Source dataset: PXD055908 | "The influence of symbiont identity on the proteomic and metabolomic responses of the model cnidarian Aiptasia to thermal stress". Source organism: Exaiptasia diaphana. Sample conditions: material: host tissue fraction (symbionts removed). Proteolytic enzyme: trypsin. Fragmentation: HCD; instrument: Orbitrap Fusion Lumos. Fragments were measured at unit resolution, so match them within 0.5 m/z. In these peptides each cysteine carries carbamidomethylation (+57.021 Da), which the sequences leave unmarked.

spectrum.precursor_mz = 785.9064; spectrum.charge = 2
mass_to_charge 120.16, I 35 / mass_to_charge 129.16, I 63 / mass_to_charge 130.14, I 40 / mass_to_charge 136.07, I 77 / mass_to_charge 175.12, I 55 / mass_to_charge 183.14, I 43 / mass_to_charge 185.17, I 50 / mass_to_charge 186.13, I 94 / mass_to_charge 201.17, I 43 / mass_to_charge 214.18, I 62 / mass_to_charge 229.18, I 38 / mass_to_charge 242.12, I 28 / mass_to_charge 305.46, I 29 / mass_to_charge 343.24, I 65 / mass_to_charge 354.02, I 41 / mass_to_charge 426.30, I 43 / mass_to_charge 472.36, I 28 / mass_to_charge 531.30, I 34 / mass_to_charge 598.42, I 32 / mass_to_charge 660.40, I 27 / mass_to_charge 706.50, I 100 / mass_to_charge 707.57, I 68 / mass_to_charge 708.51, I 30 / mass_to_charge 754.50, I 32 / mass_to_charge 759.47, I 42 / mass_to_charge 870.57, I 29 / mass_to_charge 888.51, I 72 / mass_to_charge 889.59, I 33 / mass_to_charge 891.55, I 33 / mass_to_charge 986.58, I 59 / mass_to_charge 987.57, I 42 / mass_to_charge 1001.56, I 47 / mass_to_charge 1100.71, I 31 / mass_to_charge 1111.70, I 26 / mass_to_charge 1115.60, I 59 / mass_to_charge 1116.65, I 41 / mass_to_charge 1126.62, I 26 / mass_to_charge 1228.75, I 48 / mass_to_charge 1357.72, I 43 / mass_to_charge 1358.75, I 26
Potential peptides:
1) NVELNLEVENLER, probability 0.99
Monoisotopic mass: 1569.7999 Da | Mass error: -1.0 ppm | Cleavages seen: 9 of 12 | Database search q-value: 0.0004 | Protein's organism: Exaiptasia diaphana | Order not fixed by the main ion series: N1-V2, N10-E12
Peak labels: y1 = 175.12, a2 = 186.13, b2 = 214.18, b3 = 343.24, y4 = 531.30, y5 = 660.40, y6 = 759.47, y7-H2O = 870.57, y7 = 888.51, y7 M+1 = 889.59, y8 = 1001.56, y9 = 1115.60, y9 M+1 = 1116.65, a10 = 1126.62, y10 = 1228.75, y11 = 1357.72, y11 M+1 = 1358.75